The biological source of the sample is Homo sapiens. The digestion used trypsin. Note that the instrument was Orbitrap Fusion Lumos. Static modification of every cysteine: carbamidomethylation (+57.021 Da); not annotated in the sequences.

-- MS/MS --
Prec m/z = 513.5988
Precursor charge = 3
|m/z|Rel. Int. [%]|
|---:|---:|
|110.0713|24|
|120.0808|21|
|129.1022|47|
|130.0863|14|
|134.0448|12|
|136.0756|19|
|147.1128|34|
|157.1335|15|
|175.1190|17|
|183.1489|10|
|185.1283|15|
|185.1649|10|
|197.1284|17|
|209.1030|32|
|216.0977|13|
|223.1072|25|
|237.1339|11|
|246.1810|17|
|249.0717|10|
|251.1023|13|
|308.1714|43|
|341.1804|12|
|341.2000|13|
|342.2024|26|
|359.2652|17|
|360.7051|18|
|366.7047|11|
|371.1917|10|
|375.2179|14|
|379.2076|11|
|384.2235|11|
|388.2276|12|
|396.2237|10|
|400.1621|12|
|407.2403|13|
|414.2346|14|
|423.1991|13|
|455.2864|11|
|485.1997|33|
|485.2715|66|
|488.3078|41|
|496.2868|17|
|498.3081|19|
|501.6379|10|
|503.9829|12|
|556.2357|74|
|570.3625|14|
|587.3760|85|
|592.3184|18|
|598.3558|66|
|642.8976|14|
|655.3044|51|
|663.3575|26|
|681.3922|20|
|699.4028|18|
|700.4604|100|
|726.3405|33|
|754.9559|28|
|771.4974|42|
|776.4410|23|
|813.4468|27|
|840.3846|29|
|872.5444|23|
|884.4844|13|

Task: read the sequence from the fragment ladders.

Converting the precursor at m/z 513.5988 (3+) to neutral mass gives 1537.775 Da.

y ions: C-terminus first, starting mass water plus a proton (19.018):
y1 134.0448: +115.0270 = D
y2 249.0717: +115.0269 = D
y4 485.1997: +236.1280 = a gap consistent with H + V
y5 556.2357: +71.0360 = A
y6 655.3044: +99.0687 = V
y7 726.3405: +71.0361 = A
y8 840.3846: +114.0441 = N
Last y ion to MH+: 698.40 = a gap of unknown composition

In the b series, reading runs from the N-terminus and begins at a proton (1.007):
b? 414.2346: +413.2273 = a gap of unknown composition
b? 485.2715: +71.0369 = A
b? 598.3558: +113.0843 = L/I
b? 699.4028: +101.0470 = T
b? 813.4468: +114.0440 = N
b? 884.4844: +71.0376 = A

Result: [gap 413.2273]ALTNAVA[gap 236.1280]DD, incomplete where a mass is shown. Leu and Ile weigh the same, so both are written L.

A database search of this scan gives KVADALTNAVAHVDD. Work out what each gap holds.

413.2273 = KVAD (calculated 413.227)
236.1280 = HV (calculated 236.127)
The peptide's calculated mass is 1537.774 Da.

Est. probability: 0.99
Matched peaks: 556.2357 y5, 485.2715 b5, 598.3558 b6, 655.3044 y6, 308.1714 VAH internal, 726.3405 y7, 485.1997 y4, 840.3846 y8, 813.4468 b8, 110.0713 immonium H, 681.3922 b7-H2O, 699.4028 b7, 570.3625 a6, 414.2346 b4, 341.2000 b7-H2O^2, 884.4844 b9, 407.2403 VAHV internal, 423.1991 AHVD internal, 134.0448 y1, 379.2076 AVAH internal, 396.2237 b4-H2O, 249.0717 y2, 371.1917 ADAL internal